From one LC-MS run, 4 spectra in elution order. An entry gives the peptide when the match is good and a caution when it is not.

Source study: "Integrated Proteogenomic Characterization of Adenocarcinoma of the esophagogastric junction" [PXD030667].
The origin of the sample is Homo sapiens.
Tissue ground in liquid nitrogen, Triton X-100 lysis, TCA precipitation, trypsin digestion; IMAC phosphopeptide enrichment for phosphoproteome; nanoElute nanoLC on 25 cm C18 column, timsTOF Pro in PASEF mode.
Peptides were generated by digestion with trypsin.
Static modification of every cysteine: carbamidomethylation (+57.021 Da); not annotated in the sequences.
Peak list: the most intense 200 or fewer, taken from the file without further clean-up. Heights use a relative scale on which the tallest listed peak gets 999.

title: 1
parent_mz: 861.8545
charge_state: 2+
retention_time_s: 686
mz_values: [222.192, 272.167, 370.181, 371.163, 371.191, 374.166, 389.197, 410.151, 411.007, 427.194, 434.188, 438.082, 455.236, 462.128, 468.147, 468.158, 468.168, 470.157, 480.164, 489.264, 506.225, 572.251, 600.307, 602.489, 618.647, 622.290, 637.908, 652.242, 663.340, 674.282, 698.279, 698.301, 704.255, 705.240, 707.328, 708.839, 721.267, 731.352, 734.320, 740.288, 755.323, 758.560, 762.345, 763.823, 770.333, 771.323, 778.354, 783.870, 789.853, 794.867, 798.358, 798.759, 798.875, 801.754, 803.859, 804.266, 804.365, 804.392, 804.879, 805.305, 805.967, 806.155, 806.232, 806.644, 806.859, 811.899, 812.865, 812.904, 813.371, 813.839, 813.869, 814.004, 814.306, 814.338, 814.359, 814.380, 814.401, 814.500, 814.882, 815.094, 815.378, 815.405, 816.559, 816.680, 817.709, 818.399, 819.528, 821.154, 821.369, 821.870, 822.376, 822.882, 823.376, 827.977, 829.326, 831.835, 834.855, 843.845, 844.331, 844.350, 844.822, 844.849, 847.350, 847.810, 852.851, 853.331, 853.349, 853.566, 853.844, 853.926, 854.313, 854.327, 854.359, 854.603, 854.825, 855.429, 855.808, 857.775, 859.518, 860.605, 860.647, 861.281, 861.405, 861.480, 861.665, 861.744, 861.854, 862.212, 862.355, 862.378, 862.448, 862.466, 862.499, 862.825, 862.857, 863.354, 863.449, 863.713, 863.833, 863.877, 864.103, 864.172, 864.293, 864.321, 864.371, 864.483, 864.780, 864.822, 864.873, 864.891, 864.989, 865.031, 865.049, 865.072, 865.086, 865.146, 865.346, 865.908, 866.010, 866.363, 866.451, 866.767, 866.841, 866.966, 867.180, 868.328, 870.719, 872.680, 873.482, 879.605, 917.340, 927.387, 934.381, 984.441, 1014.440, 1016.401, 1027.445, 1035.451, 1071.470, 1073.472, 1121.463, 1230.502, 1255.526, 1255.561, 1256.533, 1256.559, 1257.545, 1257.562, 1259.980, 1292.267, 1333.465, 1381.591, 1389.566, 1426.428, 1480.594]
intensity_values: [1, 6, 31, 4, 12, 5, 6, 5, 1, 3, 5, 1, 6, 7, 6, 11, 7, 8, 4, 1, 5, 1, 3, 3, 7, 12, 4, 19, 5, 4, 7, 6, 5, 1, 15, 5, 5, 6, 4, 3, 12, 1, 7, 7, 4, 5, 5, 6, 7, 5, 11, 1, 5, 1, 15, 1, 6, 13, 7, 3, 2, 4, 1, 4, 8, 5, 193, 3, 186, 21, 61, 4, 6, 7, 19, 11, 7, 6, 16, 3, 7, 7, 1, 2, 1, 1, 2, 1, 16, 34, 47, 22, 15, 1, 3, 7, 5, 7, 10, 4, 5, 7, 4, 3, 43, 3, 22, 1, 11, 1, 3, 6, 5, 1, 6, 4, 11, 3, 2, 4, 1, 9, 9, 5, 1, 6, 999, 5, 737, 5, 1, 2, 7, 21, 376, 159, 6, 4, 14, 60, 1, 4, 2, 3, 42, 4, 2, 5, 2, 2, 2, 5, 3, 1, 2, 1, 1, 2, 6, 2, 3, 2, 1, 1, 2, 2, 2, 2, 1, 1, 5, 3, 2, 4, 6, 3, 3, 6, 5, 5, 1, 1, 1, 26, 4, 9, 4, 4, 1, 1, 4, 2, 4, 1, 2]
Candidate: SRGS[Phospho]PSSYNSSSSSPR [80%]; S[Phospho]RGSPSSYNSSSSSPR [10%]
Same sequence; the site is what is uncertain.
Protein match: Epsin-3 (EPN3, Q9H201); Protein positions: 179-194; Observed mass: 1721.694 Da
Assigned peaks, assuming the first:
mz,ion
272.167,y2
370.181,b4-H3PO4
468.158,b4
652.242,b6
707.328,y7
721.267,b7-H2O
740.288,y14^2
812.865,precursor-H3PO4^2
813.371,precursor-H3PO4^2 isotope
813.869,precursor-H3PO4^2 2nd isotope
821.369,y8
852.851,precursor-H2O^2
853.331,precursor-NH3^2
853.349,precursor-H2O^2 isotope
853.844,precursor-H2O^2 2nd isotope
861.854,precursor^2
862.355,precursor^2 isotope
984.441,y9
1016.401,b9
1071.470,y10
1255.561,y12
1256.559,y12 isotope
1257.562,y12 2nd isotope
1381.591,y14-H3PO4

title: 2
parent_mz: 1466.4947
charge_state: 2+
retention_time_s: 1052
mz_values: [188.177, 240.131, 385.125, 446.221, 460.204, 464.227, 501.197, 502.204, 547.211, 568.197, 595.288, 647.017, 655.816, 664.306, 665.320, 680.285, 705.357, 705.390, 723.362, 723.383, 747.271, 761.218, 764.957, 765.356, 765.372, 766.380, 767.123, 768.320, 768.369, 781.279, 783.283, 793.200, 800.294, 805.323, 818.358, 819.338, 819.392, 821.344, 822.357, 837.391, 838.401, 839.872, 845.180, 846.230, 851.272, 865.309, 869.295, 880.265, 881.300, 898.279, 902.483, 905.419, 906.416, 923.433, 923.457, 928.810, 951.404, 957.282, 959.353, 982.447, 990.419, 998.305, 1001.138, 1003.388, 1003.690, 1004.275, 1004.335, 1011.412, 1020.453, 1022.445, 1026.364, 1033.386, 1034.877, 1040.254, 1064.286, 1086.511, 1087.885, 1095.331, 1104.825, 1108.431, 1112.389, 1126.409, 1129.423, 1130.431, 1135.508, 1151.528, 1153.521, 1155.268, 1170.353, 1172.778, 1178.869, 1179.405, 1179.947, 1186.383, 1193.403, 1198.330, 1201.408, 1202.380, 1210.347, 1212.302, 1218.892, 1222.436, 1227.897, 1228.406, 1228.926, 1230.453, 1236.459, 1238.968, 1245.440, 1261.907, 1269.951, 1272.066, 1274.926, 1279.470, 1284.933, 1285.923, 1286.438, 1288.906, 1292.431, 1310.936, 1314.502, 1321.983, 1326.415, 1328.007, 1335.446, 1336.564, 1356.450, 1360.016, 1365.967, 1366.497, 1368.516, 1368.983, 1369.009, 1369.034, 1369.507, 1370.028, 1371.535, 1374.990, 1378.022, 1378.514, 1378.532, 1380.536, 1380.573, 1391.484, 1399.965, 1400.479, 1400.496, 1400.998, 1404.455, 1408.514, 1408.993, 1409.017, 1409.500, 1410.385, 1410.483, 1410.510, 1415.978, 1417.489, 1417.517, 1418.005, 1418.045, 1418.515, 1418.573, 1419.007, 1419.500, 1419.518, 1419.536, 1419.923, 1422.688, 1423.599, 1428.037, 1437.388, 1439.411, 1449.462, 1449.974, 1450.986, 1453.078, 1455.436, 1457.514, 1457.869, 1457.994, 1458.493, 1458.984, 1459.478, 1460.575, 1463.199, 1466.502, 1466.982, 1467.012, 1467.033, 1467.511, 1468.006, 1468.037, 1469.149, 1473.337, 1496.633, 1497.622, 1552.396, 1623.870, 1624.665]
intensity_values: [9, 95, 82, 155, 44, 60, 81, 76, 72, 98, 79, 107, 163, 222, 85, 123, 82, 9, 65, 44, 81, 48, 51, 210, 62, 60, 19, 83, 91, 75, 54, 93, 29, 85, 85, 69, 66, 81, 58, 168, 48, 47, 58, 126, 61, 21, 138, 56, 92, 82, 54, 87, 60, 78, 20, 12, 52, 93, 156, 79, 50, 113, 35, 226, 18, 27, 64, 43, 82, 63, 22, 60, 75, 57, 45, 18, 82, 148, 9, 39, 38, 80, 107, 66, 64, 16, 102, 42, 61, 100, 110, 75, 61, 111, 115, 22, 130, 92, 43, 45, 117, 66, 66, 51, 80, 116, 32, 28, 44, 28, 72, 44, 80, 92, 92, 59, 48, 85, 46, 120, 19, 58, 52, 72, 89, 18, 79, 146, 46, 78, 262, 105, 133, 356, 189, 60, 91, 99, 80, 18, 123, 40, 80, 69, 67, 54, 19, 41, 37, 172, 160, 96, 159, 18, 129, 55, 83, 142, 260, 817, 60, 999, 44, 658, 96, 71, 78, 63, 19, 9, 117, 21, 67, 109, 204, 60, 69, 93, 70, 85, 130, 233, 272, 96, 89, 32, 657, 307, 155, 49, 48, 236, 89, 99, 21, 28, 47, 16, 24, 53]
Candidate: NYAES[Phospho]DHS[Phospho]EDEDNDNNSATAEESTK [70%]; NY[Phospho]AESDHS[Phospho]EDEDNDNNSATAEESTK [10%]; NY[Phospho]AES[Phospho]DHSEDEDNDNNSATAEESTK [5%]
Same sequence; the site is what is uncertain.
Protein match: Arginine-glutamic acid dipeptide repeats protein (RERE, Q9P2R6); Protein positions: 49-73; Observed mass: 2930.975 Da
Assigned peaks, assuming the first:
mz,ion
446.221,y4-H2O
464.227,y4
547.211,b5-H3PO4
664.306,y6
765.356,y7
905.419,y9-H2O
906.416,y9-H2O isotope
1095.331,b9-H3PO4
1170.353,b20^2
1210.347,b10-H3PO4
1218.892,y21-H2O^2
1227.897,y21^2
1228.406,y21^2 isotope
1380.573,y13
1417.489,precursor-H3PO4^2
1552.396,b12

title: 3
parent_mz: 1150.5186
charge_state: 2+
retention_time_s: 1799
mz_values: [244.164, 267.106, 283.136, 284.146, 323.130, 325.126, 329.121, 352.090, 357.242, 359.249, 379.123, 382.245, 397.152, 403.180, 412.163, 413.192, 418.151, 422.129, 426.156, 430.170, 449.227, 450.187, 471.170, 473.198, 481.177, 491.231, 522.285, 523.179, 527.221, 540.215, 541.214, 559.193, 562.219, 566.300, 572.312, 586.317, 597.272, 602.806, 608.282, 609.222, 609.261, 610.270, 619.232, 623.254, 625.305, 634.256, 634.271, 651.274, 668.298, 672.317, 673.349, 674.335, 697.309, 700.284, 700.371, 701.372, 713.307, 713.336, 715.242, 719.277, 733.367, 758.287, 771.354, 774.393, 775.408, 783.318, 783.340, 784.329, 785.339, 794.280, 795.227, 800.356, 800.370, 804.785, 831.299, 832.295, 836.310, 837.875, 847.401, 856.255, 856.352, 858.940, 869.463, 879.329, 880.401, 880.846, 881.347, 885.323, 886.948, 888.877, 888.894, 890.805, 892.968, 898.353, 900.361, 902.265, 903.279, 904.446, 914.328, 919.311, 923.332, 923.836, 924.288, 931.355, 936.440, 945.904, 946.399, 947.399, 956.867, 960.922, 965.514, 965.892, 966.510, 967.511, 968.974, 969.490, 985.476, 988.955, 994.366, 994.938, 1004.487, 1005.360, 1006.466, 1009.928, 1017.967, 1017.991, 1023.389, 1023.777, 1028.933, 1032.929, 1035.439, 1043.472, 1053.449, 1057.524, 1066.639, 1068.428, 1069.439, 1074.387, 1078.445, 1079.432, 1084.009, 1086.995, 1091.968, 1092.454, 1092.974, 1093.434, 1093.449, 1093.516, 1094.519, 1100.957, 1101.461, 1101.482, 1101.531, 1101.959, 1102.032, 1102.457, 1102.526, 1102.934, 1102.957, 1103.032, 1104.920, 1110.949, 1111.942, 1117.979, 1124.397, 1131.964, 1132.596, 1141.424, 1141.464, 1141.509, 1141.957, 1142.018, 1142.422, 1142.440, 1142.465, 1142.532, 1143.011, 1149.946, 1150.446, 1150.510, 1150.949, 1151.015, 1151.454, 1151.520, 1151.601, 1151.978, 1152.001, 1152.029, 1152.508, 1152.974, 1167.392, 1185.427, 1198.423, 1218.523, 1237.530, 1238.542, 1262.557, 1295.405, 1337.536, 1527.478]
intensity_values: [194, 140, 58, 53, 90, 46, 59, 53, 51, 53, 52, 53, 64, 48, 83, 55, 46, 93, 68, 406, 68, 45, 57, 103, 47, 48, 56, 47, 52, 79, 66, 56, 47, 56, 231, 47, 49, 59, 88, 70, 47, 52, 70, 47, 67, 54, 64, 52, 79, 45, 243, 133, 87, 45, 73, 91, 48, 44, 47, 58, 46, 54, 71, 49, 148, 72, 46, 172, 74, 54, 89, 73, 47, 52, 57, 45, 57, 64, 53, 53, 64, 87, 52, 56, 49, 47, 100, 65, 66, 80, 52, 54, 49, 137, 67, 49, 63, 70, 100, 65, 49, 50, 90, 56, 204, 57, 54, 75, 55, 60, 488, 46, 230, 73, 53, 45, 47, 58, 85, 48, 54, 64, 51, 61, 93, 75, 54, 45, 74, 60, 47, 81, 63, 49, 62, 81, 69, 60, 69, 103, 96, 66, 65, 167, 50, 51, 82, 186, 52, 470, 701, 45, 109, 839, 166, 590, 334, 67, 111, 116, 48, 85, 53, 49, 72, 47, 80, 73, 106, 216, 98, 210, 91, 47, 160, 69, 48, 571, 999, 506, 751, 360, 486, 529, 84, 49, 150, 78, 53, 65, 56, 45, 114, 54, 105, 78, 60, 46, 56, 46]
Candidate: EHYPVSSPSSPS[Phospho]PPAQPGGVSR [75%]; EHYPVSSPSS[Phospho]PSPPAQPGGVSR [10%]
Same sequence; the site is what is uncertain.
Protein match: Ankyrin repeat domain-containing protein 17 (ANKRD17, O75179); Protein positions: 2036-2057; Observed mass: 2299.023 Da
Assigned peaks, assuming the first:
mz,ion
267.106,b2
352.090,internal-SPS[Phospho]
412.163,b3-H2O
430.170,b3
527.221,b4
566.300,y12-H3PO4^2
572.312,y6
608.282,b5-H2O
700.371,y7
800.356,b7
837.875,y17^2
856.352,b16-NH3^2
886.948,y19-H3PO4^2
965.514,y10
966.510,y10 isotope
967.511,y10 2nd isotope
1101.531,precursor-H3PO4^2
1102.032,precursor-H3PO4^2 isotope
1102.526,precursor-H3PO4^2 2nd isotope
1103.032,precursor-H3PO4^2 3rd isotope
1141.509,precursor-H2O^2
1142.018,precursor-H2O^2 isotope
1150.510,precursor^2
1151.015,precursor^2 isotope
1151.520,precursor^2 2nd isotope

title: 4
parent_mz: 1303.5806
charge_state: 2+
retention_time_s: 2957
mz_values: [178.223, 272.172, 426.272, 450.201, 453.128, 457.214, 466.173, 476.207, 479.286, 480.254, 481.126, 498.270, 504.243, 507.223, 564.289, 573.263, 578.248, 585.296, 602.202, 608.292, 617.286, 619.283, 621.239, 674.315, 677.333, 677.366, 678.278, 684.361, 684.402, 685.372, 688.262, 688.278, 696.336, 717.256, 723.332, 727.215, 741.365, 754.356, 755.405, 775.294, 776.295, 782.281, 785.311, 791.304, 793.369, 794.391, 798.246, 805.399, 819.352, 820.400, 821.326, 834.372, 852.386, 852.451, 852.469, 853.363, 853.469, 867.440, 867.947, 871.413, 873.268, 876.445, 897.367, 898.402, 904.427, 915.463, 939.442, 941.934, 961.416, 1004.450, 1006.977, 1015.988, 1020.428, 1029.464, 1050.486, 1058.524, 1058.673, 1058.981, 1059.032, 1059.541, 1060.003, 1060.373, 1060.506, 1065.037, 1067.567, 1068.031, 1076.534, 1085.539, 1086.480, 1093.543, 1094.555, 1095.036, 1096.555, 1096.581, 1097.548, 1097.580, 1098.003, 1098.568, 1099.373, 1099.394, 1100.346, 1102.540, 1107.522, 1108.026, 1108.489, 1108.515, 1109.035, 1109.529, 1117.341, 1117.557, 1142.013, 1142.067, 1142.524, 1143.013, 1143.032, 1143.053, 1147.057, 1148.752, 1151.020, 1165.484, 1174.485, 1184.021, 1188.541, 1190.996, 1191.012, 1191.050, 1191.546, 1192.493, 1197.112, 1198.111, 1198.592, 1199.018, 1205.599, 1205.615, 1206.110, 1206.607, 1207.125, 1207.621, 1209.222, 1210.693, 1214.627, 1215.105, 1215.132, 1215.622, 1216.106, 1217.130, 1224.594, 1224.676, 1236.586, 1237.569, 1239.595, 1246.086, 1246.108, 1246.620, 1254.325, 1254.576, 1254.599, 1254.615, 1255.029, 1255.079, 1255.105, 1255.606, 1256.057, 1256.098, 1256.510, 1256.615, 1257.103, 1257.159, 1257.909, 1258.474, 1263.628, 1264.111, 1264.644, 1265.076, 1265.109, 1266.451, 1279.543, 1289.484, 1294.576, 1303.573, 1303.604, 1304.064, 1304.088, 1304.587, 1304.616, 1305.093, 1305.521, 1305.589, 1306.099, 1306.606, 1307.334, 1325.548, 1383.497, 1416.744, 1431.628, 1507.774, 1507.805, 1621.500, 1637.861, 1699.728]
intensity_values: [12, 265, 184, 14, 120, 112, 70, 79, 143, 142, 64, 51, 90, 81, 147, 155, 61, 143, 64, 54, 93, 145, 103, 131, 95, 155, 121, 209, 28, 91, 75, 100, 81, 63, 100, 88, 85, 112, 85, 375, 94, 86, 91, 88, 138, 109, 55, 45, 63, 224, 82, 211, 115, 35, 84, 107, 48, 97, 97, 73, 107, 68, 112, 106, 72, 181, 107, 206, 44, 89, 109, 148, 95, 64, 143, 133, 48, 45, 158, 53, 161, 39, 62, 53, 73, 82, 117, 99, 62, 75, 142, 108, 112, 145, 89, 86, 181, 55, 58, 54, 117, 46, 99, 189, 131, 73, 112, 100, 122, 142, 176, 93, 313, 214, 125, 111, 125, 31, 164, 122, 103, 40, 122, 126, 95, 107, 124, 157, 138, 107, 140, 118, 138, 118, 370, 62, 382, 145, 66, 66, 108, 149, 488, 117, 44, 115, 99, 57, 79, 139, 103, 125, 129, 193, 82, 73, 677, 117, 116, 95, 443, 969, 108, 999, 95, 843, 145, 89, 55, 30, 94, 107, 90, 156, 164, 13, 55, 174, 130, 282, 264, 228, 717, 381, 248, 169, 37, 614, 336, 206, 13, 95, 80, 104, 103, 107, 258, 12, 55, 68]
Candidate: KPS[Phospho]PSES[Phospho]PEPWKPFPAVSPEPR [60%]; KPS[Phospho]PS[Phospho]ESPEPWKPFPAVSPEPR [30%]
Same sequence; the site is what is uncertain.
Protein match: Chromosome alignment-maintaining phosphoprotein 1 (CHAMP1, Q96JM3); Protein positions: 280-301; Observed mass: 2605.147 Da
Assigned peaks, assuming the first:
mz,ion
272.172,y2
480.254,y4-H2O
498.270,y4
585.296,y5
608.292,b6-H3PO4
684.361,y6
688.278,b6-H2O
755.405,y7
775.294,b7-H3PO4
776.295,b7-H3PO4 isotope
852.451,y8
867.440,y15^2
867.947,y15^2 isotope
873.268,b7
941.934,y16-H2O^2
1006.977,y17-NH3^2
1050.486,y18-NH3^2
1058.524,y19-H3PO4^2
1058.981,y18^2
1059.032,y19-H3PO4^2 isotope
1059.541,y19-H3PO4^2 2nd isotope
1096.581,y10
1097.580,y10 isotope
1099.373,b9
1107.522,y19^2
1108.026,y19^2 isotope
1142.013,y20-H3PO4^2
1142.524,y20-H3PO4^2 isotope
1143.032,y20-H3PO4^2 2nd isotope
1191.012,y20^2
1224.676,y11
1254.599,precursor-H3PO4^2
1294.576,precursor-H2O^2
1507.805,y13